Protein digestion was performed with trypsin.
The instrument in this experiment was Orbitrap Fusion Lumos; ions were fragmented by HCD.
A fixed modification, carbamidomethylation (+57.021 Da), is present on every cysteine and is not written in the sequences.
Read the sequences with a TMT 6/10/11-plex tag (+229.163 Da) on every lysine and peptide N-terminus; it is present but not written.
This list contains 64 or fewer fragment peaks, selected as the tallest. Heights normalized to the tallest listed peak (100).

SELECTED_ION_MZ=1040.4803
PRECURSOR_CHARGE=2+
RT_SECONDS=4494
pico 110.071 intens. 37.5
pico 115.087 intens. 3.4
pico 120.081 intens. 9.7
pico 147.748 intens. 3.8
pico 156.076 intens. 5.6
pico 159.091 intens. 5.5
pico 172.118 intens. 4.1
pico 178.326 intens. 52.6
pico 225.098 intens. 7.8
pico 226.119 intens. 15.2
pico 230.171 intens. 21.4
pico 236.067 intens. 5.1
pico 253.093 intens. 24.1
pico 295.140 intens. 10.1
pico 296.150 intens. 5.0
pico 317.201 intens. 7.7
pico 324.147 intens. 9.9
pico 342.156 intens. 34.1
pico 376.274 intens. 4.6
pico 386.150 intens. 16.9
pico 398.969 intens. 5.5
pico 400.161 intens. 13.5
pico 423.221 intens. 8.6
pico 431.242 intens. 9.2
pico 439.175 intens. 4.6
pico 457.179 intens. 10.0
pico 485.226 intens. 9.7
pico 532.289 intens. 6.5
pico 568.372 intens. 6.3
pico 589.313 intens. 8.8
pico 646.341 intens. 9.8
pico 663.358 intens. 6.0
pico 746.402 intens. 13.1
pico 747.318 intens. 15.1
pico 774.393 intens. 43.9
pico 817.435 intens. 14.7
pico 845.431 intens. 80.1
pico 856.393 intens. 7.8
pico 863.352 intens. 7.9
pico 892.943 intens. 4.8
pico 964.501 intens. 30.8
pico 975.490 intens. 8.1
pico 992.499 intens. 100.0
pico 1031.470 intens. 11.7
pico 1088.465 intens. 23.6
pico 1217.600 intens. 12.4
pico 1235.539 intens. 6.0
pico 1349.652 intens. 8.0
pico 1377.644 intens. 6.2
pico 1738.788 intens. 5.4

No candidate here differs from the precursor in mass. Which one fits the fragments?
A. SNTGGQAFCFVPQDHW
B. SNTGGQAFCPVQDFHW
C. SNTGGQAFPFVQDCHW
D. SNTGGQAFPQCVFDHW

D fits best.

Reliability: almost certain
Peak assignments: 342.156 y2 | 457.179 y3 | 863.352 y6 | 1088.465 y8 | 1235.539 y9 | 317.201 b1 | 431.242 b2 | 532.289 b3 | 589.313 b4 | 646.341 b5 | 774.393 b6 | 845.431 b7 | 992.499 b8 | 1217.600 b10 | 1377.644 b11 | 1738.788 b14 | 324.147 y2-H2O | 439.175 y3-H2O | 975.490 b8-NH3 | 746.402 a6 | 817.435 a7 | 964.501 a8 | 1349.652 a11 | 1031.470 precursor-H2O(2+) | 225.098 internal DH-CO | 226.119 internal PQ | 253.093 internal DH | 386.150 internal PQC | 400.161 internal FDH | 110.071 imm(H) | 120.081 imm(F) | 159.091 imm(W) | 230.171 whole tag